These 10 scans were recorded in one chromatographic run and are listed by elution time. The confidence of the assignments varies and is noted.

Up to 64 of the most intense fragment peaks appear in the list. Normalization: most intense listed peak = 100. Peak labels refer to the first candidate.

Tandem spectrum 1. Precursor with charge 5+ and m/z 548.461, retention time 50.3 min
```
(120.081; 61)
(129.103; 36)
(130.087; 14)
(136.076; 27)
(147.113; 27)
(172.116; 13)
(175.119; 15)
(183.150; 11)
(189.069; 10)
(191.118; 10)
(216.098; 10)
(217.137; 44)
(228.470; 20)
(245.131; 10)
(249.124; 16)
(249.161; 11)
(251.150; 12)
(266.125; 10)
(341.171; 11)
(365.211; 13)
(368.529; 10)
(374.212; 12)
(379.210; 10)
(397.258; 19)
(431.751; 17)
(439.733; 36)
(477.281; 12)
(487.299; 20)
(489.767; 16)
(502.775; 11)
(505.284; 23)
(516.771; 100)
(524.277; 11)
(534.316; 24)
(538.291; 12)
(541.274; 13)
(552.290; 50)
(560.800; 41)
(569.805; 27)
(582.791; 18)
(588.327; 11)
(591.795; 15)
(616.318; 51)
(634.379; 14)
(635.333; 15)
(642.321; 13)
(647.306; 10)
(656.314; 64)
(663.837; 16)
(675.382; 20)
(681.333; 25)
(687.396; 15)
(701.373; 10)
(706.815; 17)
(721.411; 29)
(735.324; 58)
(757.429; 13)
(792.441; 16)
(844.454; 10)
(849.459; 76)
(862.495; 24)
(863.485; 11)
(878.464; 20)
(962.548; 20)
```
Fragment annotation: no assignments
Likeliest peptide: none found

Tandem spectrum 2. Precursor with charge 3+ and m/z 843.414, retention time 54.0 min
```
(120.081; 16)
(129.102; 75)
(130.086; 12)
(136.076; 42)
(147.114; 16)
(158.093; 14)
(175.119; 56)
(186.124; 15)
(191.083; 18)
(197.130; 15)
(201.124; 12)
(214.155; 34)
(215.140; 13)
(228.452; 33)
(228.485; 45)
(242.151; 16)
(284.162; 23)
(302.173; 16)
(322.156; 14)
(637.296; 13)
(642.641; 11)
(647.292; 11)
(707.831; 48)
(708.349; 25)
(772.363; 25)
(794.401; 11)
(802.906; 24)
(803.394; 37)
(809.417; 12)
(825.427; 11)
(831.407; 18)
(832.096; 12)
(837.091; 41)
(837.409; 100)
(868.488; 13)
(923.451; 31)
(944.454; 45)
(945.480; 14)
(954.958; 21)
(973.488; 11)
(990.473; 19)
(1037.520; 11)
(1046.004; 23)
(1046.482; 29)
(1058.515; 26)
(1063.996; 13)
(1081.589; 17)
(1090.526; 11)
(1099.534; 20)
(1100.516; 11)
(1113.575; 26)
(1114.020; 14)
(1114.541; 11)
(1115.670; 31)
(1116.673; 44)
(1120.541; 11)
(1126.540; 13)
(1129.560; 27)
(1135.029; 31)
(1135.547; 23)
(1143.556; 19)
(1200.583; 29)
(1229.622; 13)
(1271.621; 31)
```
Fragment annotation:
175.119 y1
794.401 y6
923.451 y7
707.831 y11^2
772.363 y12^2
1143.556 y19^2
242.151 b2
1113.575 b10
802.906 b14^2
1046.004 b18^2
158.093 y1-NH3
954.958 y15-NH3^2
990.473 y16-NH3^2
1063.996 y17-NH3^2
1099.534 y18-NH3^2
1135.029 y19-NH3^2
214.155 a2
837.091 prec-H2O^3
837.409 prec-NH3^3
120.081 immonium F
136.076 immonium Y
Likeliest peptide: QLAAFAPREEGRYDEEVEVYR with an M+1 precursor (moderate)

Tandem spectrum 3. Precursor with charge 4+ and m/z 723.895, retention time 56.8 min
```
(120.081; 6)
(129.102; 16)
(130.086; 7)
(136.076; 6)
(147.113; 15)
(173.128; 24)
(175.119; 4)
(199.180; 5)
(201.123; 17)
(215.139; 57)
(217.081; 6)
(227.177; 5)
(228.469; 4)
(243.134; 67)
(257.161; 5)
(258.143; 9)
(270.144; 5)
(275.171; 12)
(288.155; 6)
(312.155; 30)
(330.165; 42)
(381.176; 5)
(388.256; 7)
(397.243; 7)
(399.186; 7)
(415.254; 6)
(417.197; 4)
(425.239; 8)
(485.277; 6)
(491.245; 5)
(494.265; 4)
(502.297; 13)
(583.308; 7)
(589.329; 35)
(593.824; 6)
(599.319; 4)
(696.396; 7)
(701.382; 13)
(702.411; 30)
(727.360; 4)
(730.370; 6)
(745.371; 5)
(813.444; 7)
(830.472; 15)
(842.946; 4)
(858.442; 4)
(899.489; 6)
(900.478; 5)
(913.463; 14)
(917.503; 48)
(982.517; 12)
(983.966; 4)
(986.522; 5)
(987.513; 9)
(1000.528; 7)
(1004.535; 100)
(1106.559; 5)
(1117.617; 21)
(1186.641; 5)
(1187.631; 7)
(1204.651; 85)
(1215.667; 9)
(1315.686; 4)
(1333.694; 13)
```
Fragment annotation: no assignments
Likeliest peptide: unknown

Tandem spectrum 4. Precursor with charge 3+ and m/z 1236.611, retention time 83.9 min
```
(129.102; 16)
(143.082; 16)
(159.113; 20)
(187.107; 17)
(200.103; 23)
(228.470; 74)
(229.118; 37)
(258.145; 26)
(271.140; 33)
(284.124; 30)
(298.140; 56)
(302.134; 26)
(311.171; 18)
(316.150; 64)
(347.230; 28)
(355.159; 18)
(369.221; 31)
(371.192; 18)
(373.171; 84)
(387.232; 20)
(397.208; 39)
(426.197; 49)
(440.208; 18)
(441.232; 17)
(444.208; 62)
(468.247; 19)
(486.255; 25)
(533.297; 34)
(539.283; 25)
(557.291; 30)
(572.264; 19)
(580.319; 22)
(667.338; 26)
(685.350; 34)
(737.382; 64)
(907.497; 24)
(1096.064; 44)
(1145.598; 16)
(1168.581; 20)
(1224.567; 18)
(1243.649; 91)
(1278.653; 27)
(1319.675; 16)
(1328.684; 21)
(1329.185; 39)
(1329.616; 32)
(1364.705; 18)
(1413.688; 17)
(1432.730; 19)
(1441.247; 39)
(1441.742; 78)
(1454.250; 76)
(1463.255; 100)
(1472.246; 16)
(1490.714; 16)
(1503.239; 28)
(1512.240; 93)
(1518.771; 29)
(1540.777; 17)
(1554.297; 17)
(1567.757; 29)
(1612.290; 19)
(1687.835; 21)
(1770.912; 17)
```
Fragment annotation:
347.230 y3
533.297 y5
737.382 y7
907.497 y9
1168.581 y12
1770.912 y18
1096.064 y21^2
1145.598 y22^2
1243.649 y24^2
1512.240 y29^2
229.118 b2
316.150 b3
486.255 b5
557.291 b6
685.350 b7
129.102 y1-H2O
258.145 y5-H2O^2
1328.684 y26-H3PO4^2
1463.255 y29-H3PO4^2
1503.239 y29-H2O^2
1567.757 y30-NH3^2
1687.835 y33-H2O^2
298.140 b3-H2O
397.208 b4-H2O
468.247 b5-H2O
539.283 b6-H2O
667.338 b7-H2O
143.082 int. AA
159.113 int. SV-CO
187.107 int. SV
200.103 int. AQ
271.140 int. AAQ
284.124 int. DSV-H2O
302.134 int. DSV
371.192 int. PTAT
373.171 int. DSVA
1329.185 y26-H3PO4^2+i
Likeliest peptide: IDSVAAQPTATS(+79.97)PVVYTRPAISSFSSSGIGFGESLK (moderate); alternatively IDSVAAQPTAT(+79.97)SPVVYTRPAISSFSSSGIGFGESLK (very weak)
The doubt is over which residue is modified.

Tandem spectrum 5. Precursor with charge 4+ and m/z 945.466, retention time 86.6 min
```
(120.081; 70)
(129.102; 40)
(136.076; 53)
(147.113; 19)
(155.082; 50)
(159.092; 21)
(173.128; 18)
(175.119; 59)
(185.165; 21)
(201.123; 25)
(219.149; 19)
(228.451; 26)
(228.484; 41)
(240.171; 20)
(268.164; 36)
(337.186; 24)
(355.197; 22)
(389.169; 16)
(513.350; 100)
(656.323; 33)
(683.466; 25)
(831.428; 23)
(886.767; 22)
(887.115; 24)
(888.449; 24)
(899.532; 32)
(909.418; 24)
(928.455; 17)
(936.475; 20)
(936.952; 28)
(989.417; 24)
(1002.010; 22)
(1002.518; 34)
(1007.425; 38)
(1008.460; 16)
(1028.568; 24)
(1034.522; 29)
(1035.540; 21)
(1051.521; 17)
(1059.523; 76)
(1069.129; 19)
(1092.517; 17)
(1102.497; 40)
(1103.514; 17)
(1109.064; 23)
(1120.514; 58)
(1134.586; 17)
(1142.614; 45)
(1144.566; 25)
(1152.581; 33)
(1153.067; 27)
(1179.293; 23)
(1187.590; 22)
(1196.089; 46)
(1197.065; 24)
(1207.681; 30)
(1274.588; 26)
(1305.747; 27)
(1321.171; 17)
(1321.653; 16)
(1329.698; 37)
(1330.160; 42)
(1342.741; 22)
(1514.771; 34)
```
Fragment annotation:
175.119 y1
513.350 y4
683.466 y6
899.532 y8
1028.568 y9
1142.614 y10
1342.741 y12
1514.771 y14
831.428 y15^2
888.449 y16^2
1002.010 y18^2
1059.523 y19^2
1109.064 y20^2
1152.581 y21^2
1196.089 y22^2
1007.425 b11
1120.514 b12
1274.588 b14
936.475 y17-H2O^2
936.952 y17-NH3^2
1187.590 y22-NH3^2
1321.171 y25-NH3^2
355.197 b4-H2O
989.417 b11-H2O
1102.497 b12-H2O
1092.517 a12
155.082 int. PG
173.128 int. LS-CO
201.123 int. LS
268.164 int. GLP
389.169 int. SSVD
120.081 immonium F
1002.518 y18^2+i
Likeliest peptide: LGTTAGQMCSGLPGLSSVDINNFGDSINESEGIPLKR with an M+1 precursor (very strong)

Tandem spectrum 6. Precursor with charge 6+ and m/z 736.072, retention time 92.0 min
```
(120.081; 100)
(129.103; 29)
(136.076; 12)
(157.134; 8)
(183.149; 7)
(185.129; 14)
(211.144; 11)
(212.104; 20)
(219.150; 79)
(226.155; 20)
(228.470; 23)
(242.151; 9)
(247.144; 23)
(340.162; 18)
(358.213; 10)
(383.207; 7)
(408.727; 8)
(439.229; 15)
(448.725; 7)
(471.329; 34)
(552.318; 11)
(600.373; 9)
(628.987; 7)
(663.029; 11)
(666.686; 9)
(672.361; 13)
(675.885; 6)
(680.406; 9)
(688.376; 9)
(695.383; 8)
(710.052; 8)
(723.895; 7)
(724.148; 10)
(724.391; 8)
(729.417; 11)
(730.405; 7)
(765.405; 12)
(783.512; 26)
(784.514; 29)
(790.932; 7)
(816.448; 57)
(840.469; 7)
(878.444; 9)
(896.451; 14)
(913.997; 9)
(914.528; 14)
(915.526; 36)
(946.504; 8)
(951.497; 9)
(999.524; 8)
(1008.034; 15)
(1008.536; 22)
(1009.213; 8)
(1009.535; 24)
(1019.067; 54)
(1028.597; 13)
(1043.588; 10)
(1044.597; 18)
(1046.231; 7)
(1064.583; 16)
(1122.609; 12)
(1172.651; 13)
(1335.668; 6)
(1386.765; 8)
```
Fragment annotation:
471.329 y4
600.373 y5
729.417 y6
816.448 y7
408.727 y7^2
915.526 y8
1028.597 y9
1386.765 y12
790.932 y14^2
840.469 y15^2
913.997 y16^2
1019.067 y18^2
247.144 b2
129.103 y1-H2O
1008.536 b17-H2O^2
219.150 a2
183.149 int. LP-CO
211.144 int. LP
212.104 int. PN
226.155 int. KP
340.162 int. PNQ
358.213 int. PFL
439.229 int. PNQV
552.318 int. PNQVL
680.406 int. PNQVLK
120.081 immonium F
136.076 immonium Y
Likeliest peptide: VFPNQVLKPFLEDSKYQNLLPLFVGHNMLLVSEEPKVK with an M+1 precursor (moderate); alternatively VFPN(+0.98)QVLKPFLEDSKYQNLLPLFVGHNMLLVSEEPKVK (very weak)
Deamidation and a 13C precursor both add about 1 Da.

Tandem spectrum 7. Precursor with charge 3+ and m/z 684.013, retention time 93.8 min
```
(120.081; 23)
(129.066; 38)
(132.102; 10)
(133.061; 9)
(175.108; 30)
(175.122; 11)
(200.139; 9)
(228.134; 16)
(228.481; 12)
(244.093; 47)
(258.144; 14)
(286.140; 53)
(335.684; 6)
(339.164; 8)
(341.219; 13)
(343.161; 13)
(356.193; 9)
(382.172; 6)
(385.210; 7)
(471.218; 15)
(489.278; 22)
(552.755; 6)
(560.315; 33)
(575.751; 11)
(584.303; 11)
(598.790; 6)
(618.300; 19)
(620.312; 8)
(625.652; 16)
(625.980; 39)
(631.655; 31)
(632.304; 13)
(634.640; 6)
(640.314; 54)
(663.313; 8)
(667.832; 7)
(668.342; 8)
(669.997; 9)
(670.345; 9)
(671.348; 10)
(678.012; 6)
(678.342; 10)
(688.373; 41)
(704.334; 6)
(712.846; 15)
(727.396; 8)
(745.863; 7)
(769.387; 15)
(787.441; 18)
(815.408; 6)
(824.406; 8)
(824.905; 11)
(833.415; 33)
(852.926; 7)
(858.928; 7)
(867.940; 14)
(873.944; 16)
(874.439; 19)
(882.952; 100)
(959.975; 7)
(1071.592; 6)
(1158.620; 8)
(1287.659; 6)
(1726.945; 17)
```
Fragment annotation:
175.122 y1
489.278 y4
560.315 y5
688.373 y7
671.348 y7-NH3
335.684 y7-H2O^2
678.012 prec-NH3^3
120.081 immonium F
678.342 prec-NH3^3+i
Likeliest peptide: QQGFDRNMLGTLAGANSLR with an M+1 precursor (very weak); alternatively QQGFDRN(+0.98)MLGTLAGANSLR (very weak)
Deamidation and a 13C precursor both add about 1 Da.

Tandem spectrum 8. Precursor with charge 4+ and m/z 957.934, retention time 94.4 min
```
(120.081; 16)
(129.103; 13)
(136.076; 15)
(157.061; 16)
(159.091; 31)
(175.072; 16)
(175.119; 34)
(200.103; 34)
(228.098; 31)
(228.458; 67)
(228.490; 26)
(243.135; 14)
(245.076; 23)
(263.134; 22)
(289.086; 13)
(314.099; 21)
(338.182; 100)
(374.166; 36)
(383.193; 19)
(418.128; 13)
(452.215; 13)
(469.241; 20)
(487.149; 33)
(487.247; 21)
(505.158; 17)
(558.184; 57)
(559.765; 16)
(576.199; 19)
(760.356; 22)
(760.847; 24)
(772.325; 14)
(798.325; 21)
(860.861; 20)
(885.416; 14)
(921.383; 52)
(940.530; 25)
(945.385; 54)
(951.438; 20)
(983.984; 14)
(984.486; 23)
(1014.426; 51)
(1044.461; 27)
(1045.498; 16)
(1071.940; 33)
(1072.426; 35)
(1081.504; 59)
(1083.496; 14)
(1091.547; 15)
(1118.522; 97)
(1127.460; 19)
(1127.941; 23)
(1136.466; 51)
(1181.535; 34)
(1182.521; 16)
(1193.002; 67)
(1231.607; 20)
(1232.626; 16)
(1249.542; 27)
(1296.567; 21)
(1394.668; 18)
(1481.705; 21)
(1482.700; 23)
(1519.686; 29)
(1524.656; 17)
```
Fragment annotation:
951.438 y8
1519.686 y13
760.356 y13^2
1118.522 y19^2
860.861 b15^2
129.103 y1-H2O
1045.498 y18-NH3^2
159.091 immonium W
Likeliest peptide: LAMEQEQMGKDESNEIEMTIPGLDWGMEEVMQK with an M+2 precursor (very weak)

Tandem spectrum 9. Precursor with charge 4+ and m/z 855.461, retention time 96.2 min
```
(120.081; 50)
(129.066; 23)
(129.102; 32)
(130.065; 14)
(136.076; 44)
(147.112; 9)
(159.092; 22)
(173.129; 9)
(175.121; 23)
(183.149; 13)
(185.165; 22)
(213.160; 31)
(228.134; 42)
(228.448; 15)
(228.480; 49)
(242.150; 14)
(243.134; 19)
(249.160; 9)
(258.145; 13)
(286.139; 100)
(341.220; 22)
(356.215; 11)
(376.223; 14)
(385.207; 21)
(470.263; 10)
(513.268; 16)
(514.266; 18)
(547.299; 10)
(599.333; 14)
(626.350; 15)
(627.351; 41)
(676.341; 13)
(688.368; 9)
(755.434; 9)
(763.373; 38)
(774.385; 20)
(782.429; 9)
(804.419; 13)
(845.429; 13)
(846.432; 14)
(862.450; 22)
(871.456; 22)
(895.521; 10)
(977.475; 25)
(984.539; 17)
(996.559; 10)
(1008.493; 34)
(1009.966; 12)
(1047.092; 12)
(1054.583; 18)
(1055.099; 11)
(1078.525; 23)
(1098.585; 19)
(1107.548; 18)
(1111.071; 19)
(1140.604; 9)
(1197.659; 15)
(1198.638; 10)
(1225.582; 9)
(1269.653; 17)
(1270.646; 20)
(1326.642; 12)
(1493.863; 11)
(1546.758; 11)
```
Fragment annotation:
175.121 y1
547.299 y4
676.341 y5
763.373 y6
862.450 y7
977.475 y8
1078.525 y9
1225.582 y10
1326.642 y11
1111.071 y19^2
871.456 b8
984.539 b9
1098.585 b10
1197.659 b11
845.429 y7-NH3
782.429 b7-H2O
183.149 a2
120.081 immonium F
136.076 immonium Y
846.432 y7-NH3+i
Likeliest peptide: LPQGLQYALNVPISVKQEITFTDVSEQLMR with an M+1 precursor (strong)

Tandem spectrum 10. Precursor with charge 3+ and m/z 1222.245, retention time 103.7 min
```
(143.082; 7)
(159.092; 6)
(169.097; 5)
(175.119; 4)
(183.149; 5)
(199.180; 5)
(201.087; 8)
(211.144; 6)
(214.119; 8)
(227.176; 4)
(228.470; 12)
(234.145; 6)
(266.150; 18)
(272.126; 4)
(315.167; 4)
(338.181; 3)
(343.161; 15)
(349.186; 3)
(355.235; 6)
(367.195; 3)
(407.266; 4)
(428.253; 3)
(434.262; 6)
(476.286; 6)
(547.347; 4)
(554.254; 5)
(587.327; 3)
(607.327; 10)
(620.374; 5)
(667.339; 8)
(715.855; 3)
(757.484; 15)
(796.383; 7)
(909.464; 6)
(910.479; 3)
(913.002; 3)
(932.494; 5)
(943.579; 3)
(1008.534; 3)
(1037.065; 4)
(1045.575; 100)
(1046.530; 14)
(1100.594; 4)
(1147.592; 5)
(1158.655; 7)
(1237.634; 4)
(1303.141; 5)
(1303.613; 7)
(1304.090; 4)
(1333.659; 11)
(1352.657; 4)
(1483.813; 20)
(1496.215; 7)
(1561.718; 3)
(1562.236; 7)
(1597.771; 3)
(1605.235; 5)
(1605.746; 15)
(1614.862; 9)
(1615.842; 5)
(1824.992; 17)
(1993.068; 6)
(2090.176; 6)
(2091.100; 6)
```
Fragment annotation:
175.119 y1
338.181 y2
554.254 y4
667.339 y5
796.383 y6
909.464 y7
1008.534 y8
1237.634 y10
1561.718 y27^2
1605.235 y28^2
143.082 b2
214.119 b3
343.161 b4
315.167 a4
1605.746 y28^2+i
Likeliest peptide: AAAEISM(+15.99)GT(-18.01)EVSEEDICNILHLCTQVIEISEYR (very weak); alternatively AAAEISM(+15.99)GTEVSEED(-18.01)ICNILHLCTQVIEISEYR (very weak); alternatively AAAEISM(+15.99)GTEVS(-18.01)EEDICNILHLCTQVIEISEYR (very weak); alternatively AAAEISM(+15.99)GTE(-18.01)VSEEDICNILHLCTQVIEISEYR (very weak)
The doubt is over which residue is modified.

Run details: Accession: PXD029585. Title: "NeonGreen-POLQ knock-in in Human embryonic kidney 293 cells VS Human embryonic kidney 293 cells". Sample species: Homo sapiens. Pull-down of endogenously NeonGreen-tagged DNA polymerase theta (Polθ) from nuclear extracts of HEK-293T knock-in cells to identify its binding partners, compared with the same beads incubated in extracts of untagged parental HEK cells. The study addresses how Polθ repairs DNA double-strand breaks in mitosis and interacts with homologous recombination proteins; three independent experiments were analysed. Experimental condition: strain: HEK-293T; material: nuclear extract; extract: mNeonGreen-Trap immunoprecipitation. Digestion enzyme: trypsin. Spectra were acquired by HCD fragmentation; the instrument was Orbitrap Exploris 480.